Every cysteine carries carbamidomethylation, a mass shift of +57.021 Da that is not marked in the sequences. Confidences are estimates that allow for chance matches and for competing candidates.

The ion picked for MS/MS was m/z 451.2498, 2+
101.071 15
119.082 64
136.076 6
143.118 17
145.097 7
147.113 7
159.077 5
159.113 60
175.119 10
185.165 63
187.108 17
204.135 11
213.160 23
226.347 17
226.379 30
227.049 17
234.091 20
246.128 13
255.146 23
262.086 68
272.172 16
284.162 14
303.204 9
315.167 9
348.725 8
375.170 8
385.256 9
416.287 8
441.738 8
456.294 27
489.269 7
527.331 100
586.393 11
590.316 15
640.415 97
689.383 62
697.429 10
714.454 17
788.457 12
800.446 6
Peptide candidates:
- TCIAAIPR - confident
Mods: only the fixed ones; Chemical formula: C38H68N12O11S; Theoretical neutral mass: 900.4851 Da; Precursor error: -0.1 ppm; Intensity explained: 41%; Bonds covered: 7 of 7; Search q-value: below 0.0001; Protein: Protein furry homolog-like (FRYL, O94915); Residues: 559-566; Measured neutral mass: 900.485 Da; Stretches of unproven order: none
Fragment annotation:
- y1, 175.12
- y2, 272.17
- y3, 385.26
- y4, 456.29
- y5, 527.33
- y6, 640.42
- y7, 800.45
- b2, 262.09
- b3, 375.17
- y2-NH3, 255.15
- a2, 234.09
Probably mixed in: SVQAVLVGK (2+, m/z 450.78): y1 147.11, b2 187.11, y2 204.14, y3 303.20, b3 315.17, y4 416.29, y6 586.39, b7 697.43, y7 714.45

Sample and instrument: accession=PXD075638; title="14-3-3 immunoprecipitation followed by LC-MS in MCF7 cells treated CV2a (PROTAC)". Origin (species): Homo sapiens. Conditions of this sample: strain: MCF7; material: cells; extract: pan-14-3-3 immunoprecipitation. Enzymatic digestion was performed using trypsin. Measured on Orbitrap Exploris 480 (HCD).